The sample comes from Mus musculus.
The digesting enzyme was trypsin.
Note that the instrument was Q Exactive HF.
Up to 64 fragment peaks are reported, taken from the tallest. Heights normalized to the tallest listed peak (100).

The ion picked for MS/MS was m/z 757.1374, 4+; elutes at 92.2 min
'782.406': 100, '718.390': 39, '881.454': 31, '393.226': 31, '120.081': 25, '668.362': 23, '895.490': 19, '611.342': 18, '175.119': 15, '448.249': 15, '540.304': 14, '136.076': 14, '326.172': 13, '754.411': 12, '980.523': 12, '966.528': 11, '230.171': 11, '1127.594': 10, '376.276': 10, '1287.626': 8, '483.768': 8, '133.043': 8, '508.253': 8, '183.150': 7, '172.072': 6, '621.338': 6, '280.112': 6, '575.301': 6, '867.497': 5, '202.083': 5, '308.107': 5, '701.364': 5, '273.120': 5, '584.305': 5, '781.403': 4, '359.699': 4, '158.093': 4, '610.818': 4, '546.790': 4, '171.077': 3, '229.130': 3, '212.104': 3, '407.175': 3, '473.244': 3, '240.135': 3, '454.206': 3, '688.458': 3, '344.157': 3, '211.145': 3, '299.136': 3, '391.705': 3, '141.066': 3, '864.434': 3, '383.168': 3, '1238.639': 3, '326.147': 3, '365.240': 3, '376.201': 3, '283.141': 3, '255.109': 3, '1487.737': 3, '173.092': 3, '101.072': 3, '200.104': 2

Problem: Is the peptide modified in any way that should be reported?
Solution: Yes, the peptide has a TMT 6/10/11-plex tag on the N-terminus and carbamidomethylation on C18.

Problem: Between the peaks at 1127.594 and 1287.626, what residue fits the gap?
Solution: Subtraction gives 160.032, which matches the residue mass of cysteine (C) with carbamidomethylation (160.031).

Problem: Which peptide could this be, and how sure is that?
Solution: (tmt)-YFAGNLASGGAAGATSLC(cam)FVYPLDFAR (99%)

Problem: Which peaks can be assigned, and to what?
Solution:
175.119 → y1
508.253 → y4
621.338 → y5
718.390 → y6
359.699 → y6^2+
881.454 → y7
980.523 → y8
1127.594 → y9
1287.626 → y10
1487.737 → y12
540.304 → b2
611.342 → b3
668.362 → b4
782.406 → b5
895.490 → b6
966.528 → b7
1238.639 → b11
158.093 → y1-NH3
229.130 → y2-NH3
376.201 → y3-NH3
701.364 → y6-NH3
864.434 → y7-NH3
365.240 → a1
754.411 → a5
867.497 → a6
172.072 → int. GN
173.092 → int. AT
183.150 → int. PL-CO
200.104 → int. GAA
202.083 → int. SGG
211.145 → int. PL
273.120 → int. ASGG
280.112 → int. C(cam)F-CO
308.107 → int. C(cam)F
326.172 → int. PLD
407.175 → int. C(cam)FV
473.244 → int. PLDF
120.081 → imm F
133.043 → imm C(cam)
136.076 → imm Y
230.171 → tag ion

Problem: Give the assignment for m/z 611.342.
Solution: The signal at m/z 611.342 corresponds to b3, namely the first 3 residues (YFA), charge 1+.

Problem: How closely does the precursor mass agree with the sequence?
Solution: Computed m/z 757.1324, giving +6.5 ppm error.

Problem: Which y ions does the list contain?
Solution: y1, y4, y5, y6, y7, y8, y9, y10 and y12.

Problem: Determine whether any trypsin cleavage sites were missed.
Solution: Missed sites: 0.